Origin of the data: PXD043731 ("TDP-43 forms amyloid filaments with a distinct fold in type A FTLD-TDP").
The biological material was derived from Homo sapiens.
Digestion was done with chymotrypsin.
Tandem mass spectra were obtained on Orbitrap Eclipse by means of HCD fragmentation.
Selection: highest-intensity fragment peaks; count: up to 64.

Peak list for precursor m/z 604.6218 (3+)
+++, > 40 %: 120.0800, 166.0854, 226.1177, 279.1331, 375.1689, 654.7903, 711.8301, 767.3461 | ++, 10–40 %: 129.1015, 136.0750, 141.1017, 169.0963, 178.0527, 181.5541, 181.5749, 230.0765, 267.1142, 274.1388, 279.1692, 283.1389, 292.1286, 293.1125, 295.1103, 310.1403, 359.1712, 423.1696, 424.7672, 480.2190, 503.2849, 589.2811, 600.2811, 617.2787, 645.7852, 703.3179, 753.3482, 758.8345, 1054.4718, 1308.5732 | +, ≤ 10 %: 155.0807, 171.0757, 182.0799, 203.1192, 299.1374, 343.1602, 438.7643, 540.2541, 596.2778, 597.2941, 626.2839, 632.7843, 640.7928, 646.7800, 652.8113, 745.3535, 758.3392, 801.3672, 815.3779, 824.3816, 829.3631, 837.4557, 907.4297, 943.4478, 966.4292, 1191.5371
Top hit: NDIHHKTSC[Carbamidomethyl]TGGPQLF
Probability correct: 99%
Modified residues: carbamidomethylation on C9; Molecular formula: C77H118N24O25S; Calculated monoisotopic mass: 1810.8421 Da; Precursor mass error: +0.8 ppm; Explained intensity: 45%; Backbone bonds with an ion: 10 of 15; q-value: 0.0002; Precursor neutral mass: 1810.844 Da
Fragment ions: 120.08 = F immonium; 155.08 = GP internal; 166.09 = y1; 226.12 = PQ internal; 230.08 = b2; 279.17 = y2; 283.14 = GPQ internal; 343.16 = b3; 480.22 = b4; 589.28 = y11-H2O^2; 617.28 = b5; 626.28 = b11^2; 645.79 = b12-H2O^2; 654.79 = b12^2; 703.32 = b13^2; 758.34 = b14-H2O^2; 758.83 = b14-NH3^2; 767.35 = b14^2; 815.38 = b15-NH3^2; 966.43 = y9; 1308.57 = b12